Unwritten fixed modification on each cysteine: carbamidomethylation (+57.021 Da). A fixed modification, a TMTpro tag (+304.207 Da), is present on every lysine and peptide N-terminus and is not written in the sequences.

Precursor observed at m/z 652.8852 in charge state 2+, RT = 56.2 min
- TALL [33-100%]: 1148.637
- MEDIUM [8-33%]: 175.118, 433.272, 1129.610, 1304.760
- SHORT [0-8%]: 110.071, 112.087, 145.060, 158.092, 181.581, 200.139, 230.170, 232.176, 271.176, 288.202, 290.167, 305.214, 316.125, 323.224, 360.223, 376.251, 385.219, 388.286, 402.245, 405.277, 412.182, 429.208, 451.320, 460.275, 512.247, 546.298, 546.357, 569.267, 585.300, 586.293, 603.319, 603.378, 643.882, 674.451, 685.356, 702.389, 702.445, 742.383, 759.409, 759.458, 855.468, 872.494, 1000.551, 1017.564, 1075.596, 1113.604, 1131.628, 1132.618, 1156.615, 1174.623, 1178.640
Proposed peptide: QLGVGSGNLR [99%]
Modified residues: only the fixed ones | Molecular formula: C49[13C]7H98N16[15N]2O17 | Matched intensity: 38% | Backbone bonds with an ion: 8 of 9 | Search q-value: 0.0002 | From protein: Prolyl-tRNA synthetase associated domain-containing protein 1 (Prorsd1, Q9D820) | Organism: Mus musculus | Order not fixed by the main ion series: S6-G7
Ions assigned:
mz,ion
112.09,imm(R-NH3)
158.09,y1-NH3
175.12,y1
271.18,y2-NH3
288.20,y2
305.21,whole tag
316.13,GSGN internal
385.22,y3-NH3
402.25,y3
405.28,a1
433.27,b1
546.30,y5
546.36,b2
586.29,y6-NH3
603.32,y6
603.38,b3
643.88,precursor-H2O 2+
674.45,a4
685.36,y7-NH3
702.39,y7
702.45,b4
742.38,y8-NH3
759.41,y8
855.47,y9-NH3
872.49,y9
1017.56,b8
1304.76,precursor

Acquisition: The sample was sourced from Mus musculus. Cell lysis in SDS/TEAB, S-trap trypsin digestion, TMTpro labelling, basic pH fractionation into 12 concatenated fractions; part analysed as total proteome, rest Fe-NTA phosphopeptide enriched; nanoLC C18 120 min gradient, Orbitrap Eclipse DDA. Sample conditions: material: chondrocytes; extract: total protein (unenriched); fraction: 05. Proteins were digested with trypsin.